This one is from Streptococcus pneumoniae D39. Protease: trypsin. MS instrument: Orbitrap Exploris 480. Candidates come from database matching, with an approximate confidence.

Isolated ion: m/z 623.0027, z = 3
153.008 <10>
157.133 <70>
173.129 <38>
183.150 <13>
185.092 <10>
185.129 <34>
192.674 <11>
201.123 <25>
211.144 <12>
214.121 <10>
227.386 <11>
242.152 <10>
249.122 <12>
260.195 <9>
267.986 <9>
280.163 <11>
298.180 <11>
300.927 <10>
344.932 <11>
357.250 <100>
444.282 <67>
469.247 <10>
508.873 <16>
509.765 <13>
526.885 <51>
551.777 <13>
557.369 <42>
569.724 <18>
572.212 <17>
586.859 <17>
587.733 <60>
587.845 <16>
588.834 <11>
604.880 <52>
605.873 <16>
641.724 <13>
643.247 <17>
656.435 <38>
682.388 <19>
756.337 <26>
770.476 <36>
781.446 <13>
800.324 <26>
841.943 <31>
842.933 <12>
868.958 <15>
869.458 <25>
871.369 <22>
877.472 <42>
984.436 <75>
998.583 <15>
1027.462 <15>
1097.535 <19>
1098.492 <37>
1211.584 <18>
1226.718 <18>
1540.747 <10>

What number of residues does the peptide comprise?
17 amino acid residues.

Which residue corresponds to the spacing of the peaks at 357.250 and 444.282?
A gap of 87.032 fits serine (S), residue mass 87.032.

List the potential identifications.
1. IAGFDHDLDINVISPLK - 99%

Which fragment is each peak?
y2: 260.20
y3: 357.25
y4: 444.28
y5: 557.37
y6: 656.44
y7: 770.48
y9: 998.58
y11: 1226.72
y12(2+): 682.39
y15(2+): 841.94
y16(2+): 877.47
b2: 185.13
b3: 242.15
b7: 756.34
b9: 984.44
b10: 1097.54
b11: 1211.58
y16-NH3(2+): 868.96
a2: 157.13
int IS-CO: 173.13
int PL-CO: 183.15
int SP: 185.09
int IS: 201.12
int PL: 211.14
int NV: 214.12
int ISP: 298.18
y16-NH3(2+) iso1: 869.46

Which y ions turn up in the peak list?
y2, y3, y4, y5, y6, y7, y9, y11, y12, y15 and y16.

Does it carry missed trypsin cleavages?
Zero missed sites.

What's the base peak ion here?
m/z 357.250 represents y3, namely the last 3 residues (PLK), charge 1+.

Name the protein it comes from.
Glycosyl hydrolase family 25 (SPD_0873, A0A0H2ZPV5), residues 237 to 253.